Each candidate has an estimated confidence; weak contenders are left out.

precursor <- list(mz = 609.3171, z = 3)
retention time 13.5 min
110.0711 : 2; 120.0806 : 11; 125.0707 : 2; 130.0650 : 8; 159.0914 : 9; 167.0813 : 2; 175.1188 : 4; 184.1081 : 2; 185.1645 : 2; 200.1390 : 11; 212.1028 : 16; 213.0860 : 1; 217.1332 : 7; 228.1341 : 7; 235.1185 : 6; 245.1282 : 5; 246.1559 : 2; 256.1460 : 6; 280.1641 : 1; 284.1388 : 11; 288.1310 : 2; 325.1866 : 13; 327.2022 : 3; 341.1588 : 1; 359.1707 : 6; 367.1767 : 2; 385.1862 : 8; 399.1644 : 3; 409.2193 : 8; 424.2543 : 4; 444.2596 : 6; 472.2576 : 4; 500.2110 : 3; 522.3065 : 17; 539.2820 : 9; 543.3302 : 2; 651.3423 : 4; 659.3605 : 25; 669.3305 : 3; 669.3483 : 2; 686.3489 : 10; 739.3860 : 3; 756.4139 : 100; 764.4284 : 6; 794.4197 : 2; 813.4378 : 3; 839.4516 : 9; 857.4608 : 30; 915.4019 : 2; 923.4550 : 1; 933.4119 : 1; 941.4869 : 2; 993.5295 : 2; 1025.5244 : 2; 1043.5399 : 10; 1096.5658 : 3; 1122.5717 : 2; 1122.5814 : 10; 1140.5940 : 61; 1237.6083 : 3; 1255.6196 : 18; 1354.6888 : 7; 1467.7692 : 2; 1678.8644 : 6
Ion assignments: 175.1188: y(1), 246.1559: y(2), 409.2193: y(3), 522.3065: y(4), 659.3605: y(5), 756.4139: y(6), 857.4608: y(7), 1043.5399: y(8), 1140.5940: y(9), 1255.6196: y(10), 1354.6888: y(11), 1467.7692: y(12), 1678.8644: y(14), 245.1282: b(2), 359.1707: b(3), 472.2576: b(4), 686.3489: b(6), 739.3860: y(6)-NH3, 839.4516: y(7)-H2O, 1025.5244: y(8)-H2O, 1122.5814: y(9)-H2O, 1237.6083: y(10)-H2O, 341.1588: b(3)-H2O, 217.1332: a(2), 444.2596: a(4), 184.1081: internal PN-CO, 200.1390: internal NL-CO, 212.1028: internal PN, 213.0860: internal DP, 228.1341: internal NL, 235.1185: internal PH, 256.1460: internal PW-CO, 284.1388: internal PW, 325.1866: internal PNL, 327.2022: internal NLV, 367.1767: internal PWT-H2O, 385.1862: internal PWT, 399.1644: internal DPW, 424.2543: internal PNLV, 500.2110: internal DPWT, 539.2820: internal PNLVD, 110.0711: immonium H, 120.0806: immonium F, 159.0914: immonium W
ID: FPNLVDPWTPHLYAR
Assignment confidence: very high, 99%
Modifications: none; Calculated monoisotopic mass: 1824.9311 Da; Error: -0.9 ppm; Matched intensity: 90%

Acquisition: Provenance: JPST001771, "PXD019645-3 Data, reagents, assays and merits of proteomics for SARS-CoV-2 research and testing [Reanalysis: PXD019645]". Experimental condition: material: cells. The proteins underwent trypsin digestion. The instrument was Orbitrap Fusion Lumos.